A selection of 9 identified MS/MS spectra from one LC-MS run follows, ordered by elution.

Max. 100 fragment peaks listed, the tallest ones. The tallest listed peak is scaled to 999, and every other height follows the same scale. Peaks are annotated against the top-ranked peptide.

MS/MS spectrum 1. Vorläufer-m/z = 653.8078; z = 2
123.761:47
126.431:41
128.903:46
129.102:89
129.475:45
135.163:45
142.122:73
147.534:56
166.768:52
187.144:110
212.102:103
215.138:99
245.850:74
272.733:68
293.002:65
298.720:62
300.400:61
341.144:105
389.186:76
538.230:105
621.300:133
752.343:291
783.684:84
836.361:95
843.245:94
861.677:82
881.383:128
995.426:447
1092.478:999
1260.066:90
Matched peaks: 129.102 (y1-H2O) | 187.144 (a2) | 212.102 (int(PN)) | 215.138 (b2) | 341.144 (int(PNE)) | 389.186 (y3-NH3) | 538.230 (y9-NH3(2+)) | 621.300 (y5) | 752.343 (y6) | 881.383 (y7) | 995.426 (y8) | 1092.478 (y9)
Candidate: LTPNEMTNQMK
Probability correct: 99%
Theoretical neutral mass: 1305.6057 Da
Measured neutral mass: 1305.601 Da

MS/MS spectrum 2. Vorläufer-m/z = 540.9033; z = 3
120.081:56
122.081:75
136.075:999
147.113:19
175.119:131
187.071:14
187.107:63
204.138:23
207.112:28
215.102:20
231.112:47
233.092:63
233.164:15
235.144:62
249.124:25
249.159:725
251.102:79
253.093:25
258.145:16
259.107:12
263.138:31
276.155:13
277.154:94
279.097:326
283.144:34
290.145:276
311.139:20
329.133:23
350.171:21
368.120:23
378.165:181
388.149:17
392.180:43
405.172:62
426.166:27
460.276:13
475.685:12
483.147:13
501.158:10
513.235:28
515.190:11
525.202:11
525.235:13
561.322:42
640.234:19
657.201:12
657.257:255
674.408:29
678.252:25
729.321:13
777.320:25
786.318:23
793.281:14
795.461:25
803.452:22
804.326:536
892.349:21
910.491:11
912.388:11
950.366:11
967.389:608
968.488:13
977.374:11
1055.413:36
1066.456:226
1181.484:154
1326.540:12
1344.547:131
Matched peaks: 120.081 (Imm-F) | 136.075 (Imm-Y) | 175.119 (y1) | 187.107 (int(DV-CO)) | 215.102 (int(DV)) | 235.144 (int(VY-CO)) | 249.159 (a2) | 251.102 (int(YD-CO)) | 253.093 (int(DH)) | 263.138 (int(VY)) | 277.154 (b2) | 279.097 (int(YD)) | 283.144 (int(YF-CO)) | 290.145 (y2) | 311.139 (int(YF)) | 329.133 (y5(2+)) | 368.120 (int(DHD)) | 378.165 (int(YDV)) | 388.149 (y3-NH3) | 392.180 (int(IYD)) | 405.172 (y3) | 426.166 (int(YFD)) | 475.685 (y7-NH3(2+)) | 483.147 (int(DHDD)) | 515.190 (int(FDHD)) | 525.202 (y4-NH3) | 525.235 (int(DVYF)) | 640.234 (y5-NH3) | 657.257 (y5) | 729.321 (y11(2+)) | 786.318 (y6-H2O) | 804.326 (y6) | 950.366 (y7-NH3) | 967.389 (y7) | 1066.456 (y8) | 1181.484 (y9) | 1326.540 (y10-H2O) | 1344.547 (y10)
Candidate: YIYDVYFDHDDR
Probability correct: 99%
Theoretical neutral mass: 1619.6892 Da
Species: Staphylococcus aureus
Measured neutral mass: 1619.688 Da

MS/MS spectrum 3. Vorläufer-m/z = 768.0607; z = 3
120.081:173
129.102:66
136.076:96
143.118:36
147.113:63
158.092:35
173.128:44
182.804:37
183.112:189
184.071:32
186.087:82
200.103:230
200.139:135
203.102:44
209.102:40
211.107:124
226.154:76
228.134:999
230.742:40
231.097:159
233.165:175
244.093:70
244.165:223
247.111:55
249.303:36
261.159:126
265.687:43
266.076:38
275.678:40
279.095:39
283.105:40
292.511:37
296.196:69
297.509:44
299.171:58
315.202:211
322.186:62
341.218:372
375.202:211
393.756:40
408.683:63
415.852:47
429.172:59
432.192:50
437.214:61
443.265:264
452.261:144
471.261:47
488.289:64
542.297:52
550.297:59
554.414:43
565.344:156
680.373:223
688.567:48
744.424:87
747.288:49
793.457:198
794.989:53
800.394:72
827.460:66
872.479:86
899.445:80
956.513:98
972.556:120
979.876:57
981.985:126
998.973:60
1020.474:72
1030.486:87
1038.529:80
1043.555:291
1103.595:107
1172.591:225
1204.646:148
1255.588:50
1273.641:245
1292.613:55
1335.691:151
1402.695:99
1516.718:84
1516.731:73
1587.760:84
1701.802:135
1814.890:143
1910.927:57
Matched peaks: 120.081 (Imm-F) | 129.102 (y1-H2O) | 136.076 (Imm-Y) | 147.113 (y1) | 158.092 (int(NA-CO)) | 186.087 (int(NA)) | 200.139 (a2) | 203.102 (int(ET-CO)) | 209.102 (int(HA)) | 211.107 (b2-NH3) | 226.154 (y2-H2O) | 228.134 (b2) | 231.097 (int(ET)) | 233.165 (int(LF-CO)) | 244.093 (int(NE)) | 244.165 (y2) | 261.159 (int(LF)) | 299.171 (int(INA)) | 315.202 (y3) | 322.186 (int(IHA)) | 341.218 (b3) | 375.202 (int(NLF)) | 429.172 (int(NANE)) | 437.214 (int(DIHA)) | 452.261 (y4) | 471.261 (b4-NH3) | 488.289 (b4) | 565.344 (y5) | 680.373 (y6) | 793.457 (y7) | 899.445 (y16-NH3(2+)) | 956.513 (y8) | 1043.555 (y9) | 1172.591 (y10) | 1273.641 (y11) | 1402.695 (y12) | 1516.731 (y13) | 1587.760 (y14) | 1701.802 (y15) | 1814.890 (y16)
Candidate: LNLFINANETESYIDIHAPK
Probability correct: 99%
Theoretical neutral mass: 2301.1641 Da
Species: Staphylococcus aureus
Measured neutral mass: 2301.160 Da

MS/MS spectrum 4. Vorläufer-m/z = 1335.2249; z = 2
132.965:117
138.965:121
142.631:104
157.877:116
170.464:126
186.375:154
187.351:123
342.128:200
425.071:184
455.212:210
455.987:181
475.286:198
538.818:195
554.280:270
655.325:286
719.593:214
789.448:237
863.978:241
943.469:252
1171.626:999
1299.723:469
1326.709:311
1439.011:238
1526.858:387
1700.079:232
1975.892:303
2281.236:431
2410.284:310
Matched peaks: 342.128 (int(EPD)) | 455.212 (int(IEPD)) | 475.286 (y4) | 554.280 (int(PDEIV)) | 655.325 (int(PDEIVT)) | 789.448 (y7) | 863.978 (y16(2+)) | 943.469 (b8) | 1171.626 (y11) | 1299.723 (y12) | 1326.709 (p-NH3(2+)) | 1526.858 (y14) | 2410.284 (b22)
Candidate: FIEPDEIVTVNIKPAVDQSVQSLK
Probability correct: 90%
Theoretical neutral mass: 2668.4323 Da
Species: Staphylococcus aureus
Measured neutral mass: 2668.435 Da

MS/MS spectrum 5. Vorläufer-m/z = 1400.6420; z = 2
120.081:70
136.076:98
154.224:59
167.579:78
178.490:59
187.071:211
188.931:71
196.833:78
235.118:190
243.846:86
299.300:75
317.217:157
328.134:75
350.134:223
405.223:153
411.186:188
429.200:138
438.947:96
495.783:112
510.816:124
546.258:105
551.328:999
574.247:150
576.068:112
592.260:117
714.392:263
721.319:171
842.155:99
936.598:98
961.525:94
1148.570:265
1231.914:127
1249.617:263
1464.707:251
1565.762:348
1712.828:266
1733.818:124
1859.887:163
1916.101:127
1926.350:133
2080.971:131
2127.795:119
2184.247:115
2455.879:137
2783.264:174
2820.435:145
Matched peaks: 120.081 (Imm-F) | 136.076 (Imm-Y) | 187.071 (int(GE)) | 235.118 (int(PH)) | 317.217 (y3) | 350.134 (int(GEY)) | 405.223 (int(PHVA)) | 411.186 (b4-H2O) | 429.200 (b4) | 551.328 (y5) | 574.247 (b5-H2O) | 592.260 (b5) | 714.392 (y6) | 721.319 (b6-H2O) | 1148.570 (y10) | 1249.617 (y11) | 1464.707 (y13) | 1565.762 (y14) | 1712.828 (y15) | 1859.887 (y16)
Candidate: ELGEYFSDFFTSQTGETFYPHVAK
Probability correct: 90%
Theoretical neutral mass: 2799.2704 Da
Species: Staphylococcus aureus
Measured neutral mass: 2799.269 Da

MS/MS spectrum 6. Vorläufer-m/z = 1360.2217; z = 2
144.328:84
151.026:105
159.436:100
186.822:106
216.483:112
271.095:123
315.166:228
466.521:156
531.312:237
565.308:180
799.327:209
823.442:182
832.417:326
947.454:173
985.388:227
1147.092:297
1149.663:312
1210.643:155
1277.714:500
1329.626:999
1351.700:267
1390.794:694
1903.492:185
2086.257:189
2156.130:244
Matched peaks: 315.166 (b3) | 531.312 (y5) | 565.308 (b5) | 832.417 (y7) | 947.454 (y8) | 1149.663 (b11) | 1277.714 (b12) | 1329.626 (y12) | 1351.700 (p-NH3(2+)) | 1390.794 (b13)
Candidate: TNVIHSGLTLLQIPEGVDWDGEVVK
Probability correct: 90%
Theoretical neutral mass: 2718.4228 Da
Species: Staphylococcus aureus
Measured neutral mass: 2718.429 Da

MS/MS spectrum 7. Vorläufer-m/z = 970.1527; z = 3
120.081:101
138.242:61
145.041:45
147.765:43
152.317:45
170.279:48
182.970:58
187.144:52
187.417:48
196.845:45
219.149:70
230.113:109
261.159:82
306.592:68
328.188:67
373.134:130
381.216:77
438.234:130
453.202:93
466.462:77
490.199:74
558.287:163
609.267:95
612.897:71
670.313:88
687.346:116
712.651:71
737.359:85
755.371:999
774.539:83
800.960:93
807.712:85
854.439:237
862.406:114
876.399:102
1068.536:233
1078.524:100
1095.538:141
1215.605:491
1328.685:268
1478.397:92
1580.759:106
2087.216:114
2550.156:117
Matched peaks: 120.081 (Imm-F) | 230.113 (b2) | 261.159 (int(IF)) | 373.134 (int(DEQ)) | 381.216 (y3) | 438.234 (y4) | 558.287 (b5) | 609.267 (int(PGYGYA)) | 687.346 (b6-H2O) | 755.371 (y7) | 854.439 (y8) | 1068.536 (y10) | 1078.524 (b9-NH3) | 1095.538 (b9) | 1215.605 (y11) | 1328.685 (y12) | 1580.759 (b13)
Candidate: TQTLNFYNIDEQLIFVDVPGYGYAK
Probability correct: 90%
Theoretical neutral mass: 2907.4331 Da
Species: Staphylococcus aureus
Measured neutral mass: 2907.436 Da

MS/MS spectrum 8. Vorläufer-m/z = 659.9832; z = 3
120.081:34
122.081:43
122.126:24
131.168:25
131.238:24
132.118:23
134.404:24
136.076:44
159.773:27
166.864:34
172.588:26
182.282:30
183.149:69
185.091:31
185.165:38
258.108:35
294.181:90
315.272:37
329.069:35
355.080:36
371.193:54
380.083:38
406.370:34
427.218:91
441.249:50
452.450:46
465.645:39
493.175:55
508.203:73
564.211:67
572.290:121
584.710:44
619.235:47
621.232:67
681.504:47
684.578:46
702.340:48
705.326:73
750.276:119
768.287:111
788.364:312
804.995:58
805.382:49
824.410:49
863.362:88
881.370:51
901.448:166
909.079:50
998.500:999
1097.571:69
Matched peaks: 120.081 (Imm-F) | 136.076 (Imm-Y) | 258.108 (int(AGE)) | 294.181 (y2) | 371.193 (int(AGEI)) | 427.218 (int(PLSE)) | 441.249 (y3) | 493.175 (b4-H2O) | 564.211 (b5-H2O) | 572.290 (y4) | 621.232 (b6-H2O) | 705.326 (int(PLSEMF)) | 750.276 (b7-H2O) | 768.287 (b7) | 788.364 (y6) | 863.362 (b8-H2O) | 881.370 (b8) | 901.448 (y7) | 998.500 (y8) | 1097.571 (y9)
Candidate: EMSYAGEIVPLSEMFFK
Probability correct: 99%
Theoretical neutral mass: 1976.9264 Da
Species: Staphylococcus aureus
Measured neutral mass: 1976.928 Da

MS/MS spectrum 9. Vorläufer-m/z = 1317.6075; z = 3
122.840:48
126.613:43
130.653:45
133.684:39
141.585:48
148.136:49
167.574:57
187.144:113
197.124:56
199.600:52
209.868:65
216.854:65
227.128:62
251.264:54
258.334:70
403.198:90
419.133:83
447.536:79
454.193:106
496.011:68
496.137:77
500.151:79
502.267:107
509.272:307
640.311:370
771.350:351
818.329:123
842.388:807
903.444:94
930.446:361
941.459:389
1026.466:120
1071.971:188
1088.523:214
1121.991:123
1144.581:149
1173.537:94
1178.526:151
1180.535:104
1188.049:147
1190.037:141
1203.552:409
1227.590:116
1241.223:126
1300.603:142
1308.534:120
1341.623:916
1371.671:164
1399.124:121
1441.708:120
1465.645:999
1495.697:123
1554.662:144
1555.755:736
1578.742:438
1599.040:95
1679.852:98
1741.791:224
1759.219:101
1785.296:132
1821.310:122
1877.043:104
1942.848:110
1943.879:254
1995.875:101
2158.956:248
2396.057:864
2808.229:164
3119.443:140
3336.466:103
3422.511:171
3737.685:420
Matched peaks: 187.144 (a2) | 403.198 (int(PAFS)) | 454.193 (int(PGPSD)) | 502.267 (int(PAFSV)) | 509.272 (y4) | 640.311 (y5) | 771.350 (y6) | 842.388 (y7) | 941.459 (y8) | 1088.523 (y9) | 1144.581 (b10) | 1178.526 (b22-NH3(2+)) | 1203.552 (y10) | 1441.708 (b13) | 1465.645 (y12) | 1555.755 (b14) | 1578.742 (y13) | 1741.791 (y14) | 1942.848 (y16) | 2396.057 (y21)
Candidate: TLPAFSVQYHPEANPGPSDSNYLFDDFVAMMTNFK
Probability correct: 90%
Theoretical neutral mass: 3949.7968 Da
Species: Staphylococcus aureus
Measured neutral mass: 3949.801 Da

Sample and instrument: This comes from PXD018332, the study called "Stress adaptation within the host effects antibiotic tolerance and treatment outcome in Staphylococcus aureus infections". The biological material was derived from Staphylococcus aureus. The study asks how host-mediated stress (acidic pH, neutrophils, murine abscesses) and antibiotic treatment promote antibiotic-tolerant persisters in Staphylococcus aureus. Proteomics of insoluble protein fractions was used to link protein aggregation with dormancy and regrowth. Recorded for this sample: extract: insoluble protein fraction, trypsin digest. Enzymatic digestion was performed using trypsin. Spectra from Q Exactive.